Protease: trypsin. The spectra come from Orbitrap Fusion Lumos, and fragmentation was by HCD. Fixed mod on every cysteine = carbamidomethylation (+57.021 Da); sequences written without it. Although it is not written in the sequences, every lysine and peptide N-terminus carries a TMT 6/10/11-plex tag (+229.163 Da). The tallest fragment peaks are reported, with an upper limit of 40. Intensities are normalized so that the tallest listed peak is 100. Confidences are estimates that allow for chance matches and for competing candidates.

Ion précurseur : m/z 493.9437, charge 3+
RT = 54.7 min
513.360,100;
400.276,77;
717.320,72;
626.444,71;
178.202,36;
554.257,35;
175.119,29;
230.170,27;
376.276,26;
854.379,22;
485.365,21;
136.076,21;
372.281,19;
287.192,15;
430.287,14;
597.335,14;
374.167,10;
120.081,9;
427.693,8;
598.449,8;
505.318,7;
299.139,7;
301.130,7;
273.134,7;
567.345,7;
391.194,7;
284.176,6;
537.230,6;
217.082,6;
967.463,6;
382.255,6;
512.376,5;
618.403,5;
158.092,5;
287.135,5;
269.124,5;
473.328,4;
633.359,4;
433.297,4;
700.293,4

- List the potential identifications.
  GLILHYYSER (confident)

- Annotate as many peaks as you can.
  175.119 is y(1); 391.194 is y(3); 554.257 is y(4); 717.320 is y(5); 854.379 is y(6); 427.693 is y(6)++; 967.463 is y(7); 287.192 is b(1); 400.276 is b(2); 513.360 is b(3); 626.444 is b(4); 382.255 is b(5)++; 158.092 is y(1)-NH3; 287.135 is y(2)-NH3; 374.167 is y(3)-NH3; 537.230 is y(4)-NH3; 700.293 is y(5)-NH3; 372.281 is a(2); 485.365 is a(3); 598.449 is a(4); 217.082 is SE internal; 273.134 is HY-CO internal; 301.130 is HY internal; 136.076 is imm(Y); 230.170 is intact tag